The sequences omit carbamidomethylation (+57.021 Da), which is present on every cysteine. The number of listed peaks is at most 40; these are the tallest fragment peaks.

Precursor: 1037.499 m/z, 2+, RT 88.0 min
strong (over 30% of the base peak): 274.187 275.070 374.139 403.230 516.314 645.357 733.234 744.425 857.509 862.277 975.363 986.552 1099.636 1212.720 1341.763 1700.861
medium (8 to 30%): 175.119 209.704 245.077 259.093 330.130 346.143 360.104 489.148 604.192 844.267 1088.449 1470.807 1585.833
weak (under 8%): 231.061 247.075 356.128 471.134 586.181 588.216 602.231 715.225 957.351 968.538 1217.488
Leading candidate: [Formyl]-DMVDDEELLELVELEVR, favoured
Neutral mass: 2072.983 Da
Matched peaks: 175.119 is y1+, 274.187 is y2+, 403.230 is y3+, 516.314 is y4+, 645.357 is y5+, 744.425 is y6+, 857.509 is y7+, 986.552 is y8+, 1099.636 is y9+, 1212.720 is y10+, 1341.763 is y11+, 1470.807 is y12+, 1585.833 is y13+, 1700.861 is y14+, 275.070 is b2+, 374.139 is b3+, 604.192 is b5+, 733.234 is b6+, 862.277 is b7+, 975.363 is b8+, 1088.449 is b9+, 1217.488 is b10+, 968.538 is y8-H2O+, 356.128 is b3-H2O+, 586.181 is b5-H2O+, 715.225 is b6-H2O+, 844.267 is b7-H2O+, 957.351 is b8-H2O+, 247.075 is a2+, 346.143 is a3+, 231.061 is int DD, 245.077 is int DE, 259.093 is int EE, 330.130 is int VDD, 360.104 is int DDE, 489.148 is int DDEE

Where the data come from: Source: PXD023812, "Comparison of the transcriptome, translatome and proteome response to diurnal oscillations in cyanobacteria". The sample comes from Synechocystis sp. PCC 6803 substr. GT-I. Recorded for this sample: strain: PCC 6803 substrain GT-I; material: cells; medium: BG-11; setting: turbidostat photobioreactor, artificial day-night light regime, 7% CO2. Digested with trypsin. For these measurements the instrument was Q Exactive HF and fragmentation was done by HCD.